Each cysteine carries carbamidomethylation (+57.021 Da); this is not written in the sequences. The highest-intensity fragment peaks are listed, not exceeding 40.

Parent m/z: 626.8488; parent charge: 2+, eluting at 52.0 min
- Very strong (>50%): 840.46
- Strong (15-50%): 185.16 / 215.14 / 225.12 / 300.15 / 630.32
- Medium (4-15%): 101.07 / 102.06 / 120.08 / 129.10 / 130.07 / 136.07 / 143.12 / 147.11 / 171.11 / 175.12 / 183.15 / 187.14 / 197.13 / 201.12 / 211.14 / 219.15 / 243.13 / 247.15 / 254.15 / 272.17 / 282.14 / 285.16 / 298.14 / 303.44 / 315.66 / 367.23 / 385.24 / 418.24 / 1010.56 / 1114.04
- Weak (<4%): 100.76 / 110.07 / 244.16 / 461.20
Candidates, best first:
1) ELGLPLPDAATR	almost certain
Molecular formula: C55H93N15O18
Monoisotopic mass: 1251.6823 Da
Mass error: +0.6 ppm
Share of listed intensity explained: 60%
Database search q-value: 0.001
From protein: Conserved ATPase (Rv0435c, P96281)
Precursor neutral mass: 1251.683 Da
Stretches of unproven order: E1-L2, P5-L6, P7-D8, A9-T11
Peaks accounted for:
175.12	y1
418.24	y4
630.32	y6
315.66	y6²⁺
840.46	y8
1010.56	y10
243.13	b2
300.15	b3
225.12	b2-H2O
282.14	b3-H2O
102.06	a1
215.14	a2
143.12	int(LG-CO)
171.11	int(LG)
183.15	int(LP-CO)
211.14	int(LP)

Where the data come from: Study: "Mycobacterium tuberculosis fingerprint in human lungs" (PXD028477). Organisms in this study: Homo sapiens and Mycobacterium tuberculosis H37Rv. Sample details: material: exhaled breath condensate; extract: total protein, trypsin digest. Digestion protease: trypsin. The peptides were measured on Q Exactive HF-X.